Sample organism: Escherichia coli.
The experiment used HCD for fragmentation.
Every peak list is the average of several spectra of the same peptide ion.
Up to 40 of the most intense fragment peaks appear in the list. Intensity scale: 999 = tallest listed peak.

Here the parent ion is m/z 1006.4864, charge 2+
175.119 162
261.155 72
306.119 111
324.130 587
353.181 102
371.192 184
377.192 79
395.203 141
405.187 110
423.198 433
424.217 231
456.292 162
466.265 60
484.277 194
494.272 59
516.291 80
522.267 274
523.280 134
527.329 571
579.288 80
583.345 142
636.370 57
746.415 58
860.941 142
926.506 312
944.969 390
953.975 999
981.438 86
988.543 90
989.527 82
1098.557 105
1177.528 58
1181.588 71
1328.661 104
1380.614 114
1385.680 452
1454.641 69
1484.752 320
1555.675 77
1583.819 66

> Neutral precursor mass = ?
The m/z less the proton mass (1.00728), all multiplied by 2, is 2010.958 Da.

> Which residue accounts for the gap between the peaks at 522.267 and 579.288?
Taking the difference yields 57.021, in agreement with glycine (G), residue mass 57.021.

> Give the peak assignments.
{"y1": 175.119, "y4": 456.292, "y5": 527.329, "y9": 926.506, "y11": 1098.557, "b3": 324.130, "b4": 423.198, "b5": 522.267, "b6": 579.288, "b3-H2O": 306.119, "b4-H2O": 405.187, "a4": 395.203, "a5": 494.272}

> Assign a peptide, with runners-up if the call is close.
1. EGHVVGFM[+57.0215]GDGINDAPALR, 95%

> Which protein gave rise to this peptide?
Magnesium-transporting ATPase, P-type 1 (mgtA, P0ABB8), residues 632 to 650.

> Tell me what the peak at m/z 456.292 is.
The annotation at m/z 456.292 is y4, which stands for the last 4 residues (PALR), charge 1+.

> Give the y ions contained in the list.
y1, y4, y5, y9 and y11.

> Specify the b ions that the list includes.
b3, b4, b5 and b6.